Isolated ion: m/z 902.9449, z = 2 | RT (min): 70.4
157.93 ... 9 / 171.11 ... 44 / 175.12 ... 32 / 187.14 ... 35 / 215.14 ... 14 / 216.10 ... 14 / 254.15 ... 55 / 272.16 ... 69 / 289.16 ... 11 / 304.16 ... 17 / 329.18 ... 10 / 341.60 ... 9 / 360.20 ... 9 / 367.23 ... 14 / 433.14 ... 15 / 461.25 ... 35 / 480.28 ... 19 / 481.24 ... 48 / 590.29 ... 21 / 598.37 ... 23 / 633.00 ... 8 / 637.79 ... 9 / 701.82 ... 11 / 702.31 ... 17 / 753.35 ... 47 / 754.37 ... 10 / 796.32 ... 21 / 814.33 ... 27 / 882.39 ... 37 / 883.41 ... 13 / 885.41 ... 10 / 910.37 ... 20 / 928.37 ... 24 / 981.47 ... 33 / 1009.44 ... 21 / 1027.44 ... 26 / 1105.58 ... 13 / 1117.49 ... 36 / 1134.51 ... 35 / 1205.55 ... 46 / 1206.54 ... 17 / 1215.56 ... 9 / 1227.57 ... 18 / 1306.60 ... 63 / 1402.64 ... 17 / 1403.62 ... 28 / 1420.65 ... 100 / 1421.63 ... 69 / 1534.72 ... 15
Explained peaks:
175.12 → y1 +R
289.16 → y2 +N
360.20 → y3 +A
461.25 → y4 +T
590.29 → y5 +E
753.35 → y6 +Y
882.39 → y7 +E
981.47 → y8 +V
1134.51 → y9 +H(ox)
1205.55 → y10 +A
1306.60 → y11 +T
1420.65 → y12 +N
171.11 → b2 +GI
272.16 → b3 +T
1117.49 → y9-NH3
1402.64 → y12-H2O
1403.62 → y12-NH3
701.82 → y12-H2O++
702.31 → y12-NH3++
254.15 → b3-H2O
367.23 → b4-H2O
187.14 → internal IT-CO
215.14 → internal IT
216.10 → internal NT
329.18 → internal TIN
Peptide call: GITINTAH(ox)VEYETANR
Match probability: 0.90
Modified residues: oxidation on H8
Elemental formula: C76H121N23O28
Calculated monoisotopic mass: 1803.8751 Da
Mass error: +0.1 ppm
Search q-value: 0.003
Species: Cupriavidus metallidurans

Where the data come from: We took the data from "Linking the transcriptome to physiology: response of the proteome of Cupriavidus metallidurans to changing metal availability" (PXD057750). Source organism: Cupriavidus metallidurans CH34. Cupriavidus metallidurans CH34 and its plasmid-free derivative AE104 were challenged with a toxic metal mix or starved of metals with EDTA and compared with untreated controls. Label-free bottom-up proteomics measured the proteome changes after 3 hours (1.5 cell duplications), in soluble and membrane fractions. Recorded for this sample: medium: Tris-buffered mineral salt medium with sodium gluconate. enzyme=trypsin. Spectra from Orbitrap Exploris 480, fragmentation method HCD.